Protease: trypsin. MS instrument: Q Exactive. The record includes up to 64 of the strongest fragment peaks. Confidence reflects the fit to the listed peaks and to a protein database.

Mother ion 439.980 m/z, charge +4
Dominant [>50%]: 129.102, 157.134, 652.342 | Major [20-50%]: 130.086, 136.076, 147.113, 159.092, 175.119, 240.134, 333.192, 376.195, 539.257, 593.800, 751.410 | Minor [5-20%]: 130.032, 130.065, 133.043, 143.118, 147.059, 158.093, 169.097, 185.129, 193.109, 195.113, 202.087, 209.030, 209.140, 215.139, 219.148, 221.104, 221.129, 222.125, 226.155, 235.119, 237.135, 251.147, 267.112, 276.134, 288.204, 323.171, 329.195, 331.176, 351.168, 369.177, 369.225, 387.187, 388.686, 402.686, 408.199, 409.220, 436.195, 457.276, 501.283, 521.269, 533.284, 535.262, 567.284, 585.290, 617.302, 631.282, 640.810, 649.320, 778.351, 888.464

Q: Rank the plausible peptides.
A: AIEKEPSNHVLYSNR
Probability: 99%

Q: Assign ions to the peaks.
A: imm(Y) 136.08 | a2 157.13 | y1-NH3 158.09 | y1 175.12 | b2 185.13 | EKE-H2O internal 369.18 | y3 376.20 | EKE internal 387.19 | PSNH internal 436.20 | PSNHV internal 535.26 | y4 539.26 | y10-NH3++ 585.29 | y10++ 593.80 | y11-H2O++ 649.32 | y5 652.34 | y6 751.41 | y7 888.46

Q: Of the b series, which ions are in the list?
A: b2.

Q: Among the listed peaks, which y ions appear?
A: y1, y3, y4, y5, y6, y7 and y10.